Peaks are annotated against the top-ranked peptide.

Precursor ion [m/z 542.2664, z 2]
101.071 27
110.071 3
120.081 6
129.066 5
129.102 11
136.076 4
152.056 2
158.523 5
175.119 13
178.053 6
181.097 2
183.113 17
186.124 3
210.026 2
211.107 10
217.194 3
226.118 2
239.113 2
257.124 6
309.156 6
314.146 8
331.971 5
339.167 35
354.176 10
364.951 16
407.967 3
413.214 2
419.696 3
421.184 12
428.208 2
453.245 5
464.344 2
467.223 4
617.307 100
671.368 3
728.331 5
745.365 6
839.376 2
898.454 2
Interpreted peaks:
imm(Q) 101.071
y_1 175.119
a_2 183.113
b_2 211.107
int(QP) 226.118
int(QQ) 257.124
y_5²⁺ 309.156
b_3 339.167
int(QQP) 354.176
y_3 421.184
y_7-H2O²⁺ 428.208
int(VQQP) 453.245
b_4 467.223
y_5 617.307
y_6-NH3 728.331
y_6 745.365
ID: [Gln->pyro-Glu]-QVQQPVMDR, probability 0.99
Mods: cyclisation to pyroglutamate on the N-terminus | Formula: C45H74N14O15S | Calculated mass: 1082.5179 Da | Precursor mass error: +0.3 ppm | Matched intensity: 72% | Cleavages seen: 5 of 8 | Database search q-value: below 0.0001 | Source protein: Cell division protein FtsZ (ftsZ, P0A9A8) | Location: 330-338 | Measured neutral mass: 1082.518 Da | Order taken from the database: Q1-V2, P5-V6, M7-D8

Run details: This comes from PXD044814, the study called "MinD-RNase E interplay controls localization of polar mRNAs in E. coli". Organism of origin: Escherichia coli. Experimental condition: strain: chi1488 (minicell-producing); material: minicells (cell poles); extract: anti-GFP pull-down of MS2-GFP-bound RNA, on-bead tryptic digest. The digesting enzyme was trypsin. MS used: Q Exactive Plus. Fragment peaks have been charge-reduced to 1+ wherever their charge could be determined.